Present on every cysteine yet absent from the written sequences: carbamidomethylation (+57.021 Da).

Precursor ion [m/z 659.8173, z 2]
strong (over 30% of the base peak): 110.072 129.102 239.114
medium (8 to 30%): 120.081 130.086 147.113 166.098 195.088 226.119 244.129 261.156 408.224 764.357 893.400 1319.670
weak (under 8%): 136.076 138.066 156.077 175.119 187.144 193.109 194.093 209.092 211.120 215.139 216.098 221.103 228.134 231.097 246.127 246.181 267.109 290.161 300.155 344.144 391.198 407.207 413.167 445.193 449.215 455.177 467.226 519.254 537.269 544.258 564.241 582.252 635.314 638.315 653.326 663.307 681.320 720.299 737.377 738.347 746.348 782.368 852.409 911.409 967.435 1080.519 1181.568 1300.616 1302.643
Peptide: HTLDDVTEFNK
Probability correct: 99%
Alternatives: n/a
Precursor error: -0.0 ppm | Intensity explained: 75% | Bonds covered: 10 of 10 | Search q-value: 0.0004
Explained peaks: immonium H 110.072 | immonium F 120.081 | y_1-H2O 129.102 | y_1-NH3 130.086 | y_1 147.113 | int. TL-CO 187.144 | a_2 211.120 | int. TL 215.139 | b_2-H2O 221.103 | int. TE 231.097 | b_2 239.114 | y_2-NH3 244.129 | y_2 261.156 | int. LDD 344.144 | y_3-NH3 391.198 | y_3 408.224 | int. TLDD 445.193 | b_4-H2O 449.215 | b_4 467.226 | y_4-H2O 519.254 | y_4 537.269 | b_5-H2O 564.241 | b_5 582.252 | y_5 638.315 | a_6 653.326 | b_6-H2O 663.307 | b_6 681.320 | y_6 737.377 | b_7-H2O 764.357 | b_7 782.368 | y_7 852.409 | b_8-H2O 893.400 | b_8 911.409 | y_8 967.435 | y_9 1080.519 | y_10 1181.568

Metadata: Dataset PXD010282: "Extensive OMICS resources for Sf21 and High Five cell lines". Species in the dataset: Spodoptera frugiperda and Trichoplusia ni. Sample details: strain: Sf21; material: cells; extract: tryptic peptides, high pH reversed-phase prefractionated; method: MaxQuant Andromeda peak list, HCD FTMS. The sample was digested using trypsin. Processing: isotope clusters collapsed and converted to charge 1; other peaks left as measured.